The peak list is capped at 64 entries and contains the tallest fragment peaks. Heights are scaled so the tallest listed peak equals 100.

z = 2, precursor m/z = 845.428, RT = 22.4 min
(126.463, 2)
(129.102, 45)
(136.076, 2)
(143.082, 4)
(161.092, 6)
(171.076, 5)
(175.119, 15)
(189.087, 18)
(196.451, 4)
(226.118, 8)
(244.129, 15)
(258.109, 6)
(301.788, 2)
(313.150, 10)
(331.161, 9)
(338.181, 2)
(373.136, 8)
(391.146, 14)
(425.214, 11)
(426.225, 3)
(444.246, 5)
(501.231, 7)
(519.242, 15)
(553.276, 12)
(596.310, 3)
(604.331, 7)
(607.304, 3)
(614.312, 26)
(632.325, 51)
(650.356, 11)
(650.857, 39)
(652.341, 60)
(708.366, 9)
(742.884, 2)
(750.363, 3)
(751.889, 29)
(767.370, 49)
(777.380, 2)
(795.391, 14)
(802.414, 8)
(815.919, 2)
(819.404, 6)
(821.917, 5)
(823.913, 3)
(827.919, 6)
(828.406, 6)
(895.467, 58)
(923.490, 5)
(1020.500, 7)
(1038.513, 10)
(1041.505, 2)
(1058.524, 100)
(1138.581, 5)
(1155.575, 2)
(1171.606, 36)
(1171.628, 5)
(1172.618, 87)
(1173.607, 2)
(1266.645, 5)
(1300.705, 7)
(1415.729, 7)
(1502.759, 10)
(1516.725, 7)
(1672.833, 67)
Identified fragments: {"175.119": "y1 +R", "338.181": "y2 +Y", "425.214": "y3 +S", "553.276": "y4 +Q", "652.341": "y5 +V", "767.370": "y6 +D", "895.467": "y7 +K", "1058.524": "y8 +Y", "1171.606": "y9 +L", "650.356": "y10(2+) +K", "189.087": "b2 +ST", "391.146": "b4 +SD", "519.242": "b5 +K", "632.325": "b6 +L", "795.391": "b7 +Y", "923.490": "b8 +K", "1038.513": "b9 +D", "1041.505": "y8-17", "742.884": "y12-17(2+)", "171.076": "b2-18", "258.109": "b3-18", "373.136": "b4-18", "501.231": "b5-18", "614.312": "b6-18", "777.380": "b7-18", "1020.500": "b9-18", "161.092": "a2", "604.331": "a6", "244.129": "int(DK)", "313.150": "int(SDK-18)", "331.161": "int(SDK)", "444.246": "int(SDKL)", "136.076": "imm Y"}
Candidate: STSDKLYKDVQSYR
Probability: 99%
Formula: C73H116N20O26 | Calculated mass: 1688.8370 Da | Share of listed intensity explained: 60% | Species: Sordaria macrospora | Measured neutral mass: 1688.841 Da | Order not fixed by the main ion series: S1-T2, S3-D4

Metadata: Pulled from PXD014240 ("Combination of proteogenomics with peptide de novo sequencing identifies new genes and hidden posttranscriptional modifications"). Derived from Sordaria macrospora. Sample conditions: strain: R19027 (wild type); genotype: wild type; genome: PRJNA391581; material: mycelium; time: 7 days; medium: BMM liquid medium; method: trypsin digestion, pH 8. Digestion: trypsin.